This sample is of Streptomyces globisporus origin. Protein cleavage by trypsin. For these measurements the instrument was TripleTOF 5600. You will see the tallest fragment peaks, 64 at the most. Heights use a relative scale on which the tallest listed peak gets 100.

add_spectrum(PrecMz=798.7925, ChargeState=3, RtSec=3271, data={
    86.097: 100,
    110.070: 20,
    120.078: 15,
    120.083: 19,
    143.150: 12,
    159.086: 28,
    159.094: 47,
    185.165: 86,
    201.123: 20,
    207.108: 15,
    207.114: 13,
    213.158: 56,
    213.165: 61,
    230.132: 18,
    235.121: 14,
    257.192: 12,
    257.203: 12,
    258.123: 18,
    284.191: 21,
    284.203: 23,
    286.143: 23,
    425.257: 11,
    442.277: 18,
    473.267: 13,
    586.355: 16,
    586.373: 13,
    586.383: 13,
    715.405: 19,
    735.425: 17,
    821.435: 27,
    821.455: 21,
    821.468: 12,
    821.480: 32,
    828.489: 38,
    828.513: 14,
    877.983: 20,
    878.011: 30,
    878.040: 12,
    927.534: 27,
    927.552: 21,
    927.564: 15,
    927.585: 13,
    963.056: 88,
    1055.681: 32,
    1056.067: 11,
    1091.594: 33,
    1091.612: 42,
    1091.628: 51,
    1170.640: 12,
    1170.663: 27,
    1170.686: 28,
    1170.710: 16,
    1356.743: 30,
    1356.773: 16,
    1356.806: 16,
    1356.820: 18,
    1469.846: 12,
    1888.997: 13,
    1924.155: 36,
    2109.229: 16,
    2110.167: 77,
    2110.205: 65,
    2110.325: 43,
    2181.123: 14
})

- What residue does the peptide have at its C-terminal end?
  Arginine, symbol R.

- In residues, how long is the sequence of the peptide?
  Residues: 22.

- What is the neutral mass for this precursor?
  That works out to 2393.356 Da: (m/z − 1.00728) × 3.

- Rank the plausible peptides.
  LVAWGLLGDLSVDKVLELGLQR
Posterior probability: 0.99

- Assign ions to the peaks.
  {"86.097": "imm(L/I)", "159.094": "imm(W)", "185.165": "a2", "213.158": "b2", "586.373": "y5", "715.405": "y6", "735.425": "y13^2", "821.468": "y15^2", "828.489": "y7", "878.011": "y16^2", "927.564": "y8", "963.056": "y18^2", "1091.612": "y20^2", "1170.686": "y10", "1356.773": "y12", "1469.846": "y13"}